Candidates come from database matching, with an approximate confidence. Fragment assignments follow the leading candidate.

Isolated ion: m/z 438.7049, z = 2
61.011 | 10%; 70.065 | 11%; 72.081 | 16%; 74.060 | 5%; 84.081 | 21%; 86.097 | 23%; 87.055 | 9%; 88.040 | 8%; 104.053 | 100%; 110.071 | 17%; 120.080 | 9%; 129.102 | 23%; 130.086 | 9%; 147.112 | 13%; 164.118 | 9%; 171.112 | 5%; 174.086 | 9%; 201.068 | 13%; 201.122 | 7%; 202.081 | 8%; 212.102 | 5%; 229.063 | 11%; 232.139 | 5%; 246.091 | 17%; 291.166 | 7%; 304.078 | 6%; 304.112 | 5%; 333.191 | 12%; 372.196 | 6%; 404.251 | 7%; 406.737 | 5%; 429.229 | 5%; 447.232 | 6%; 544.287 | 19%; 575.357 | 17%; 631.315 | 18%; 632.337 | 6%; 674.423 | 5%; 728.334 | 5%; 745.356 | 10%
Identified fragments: y1 +K at 147.112; y2 +W at 333.191; y3 +N at 447.232; y4 +P at 544.287; y5 +S at 631.315; y6 +N at 745.356; b2 +MN at 246.091; y1-H2O at 129.102; y1-NH3 at 130.086; y6-NH3 at 728.334; b2-NH3 at 229.063; int(NS-CO) at 174.086; int(NS) at 202.081; int(PN) at 212.102; imm. P at 70.065; imm. K-NH3 at 84.081; imm. N at 87.055; imm. M at 104.053
Interpretation: MNSPNWK
How sure: 99%
Formula: C38H57N11O11S | Mass error: -0.8 ppm | Matched intensity: 61% | Backbone bonds with an ion: 6 of 6 | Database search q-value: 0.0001

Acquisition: Source organism: Maribacter sp. MAR_2009_72. The sample: strain: MAR_2009_72 (DSM 29384); material: cells; medium: HaHa_100V with 0.3 g/L casamino acids; treatment: galactose; dose: 2 g/L; time: harvest at OD600 0.25. Digestion enzyme: trypsin. Spectra were acquired by HCD fragmentation; the instrument was Q Exactive HF.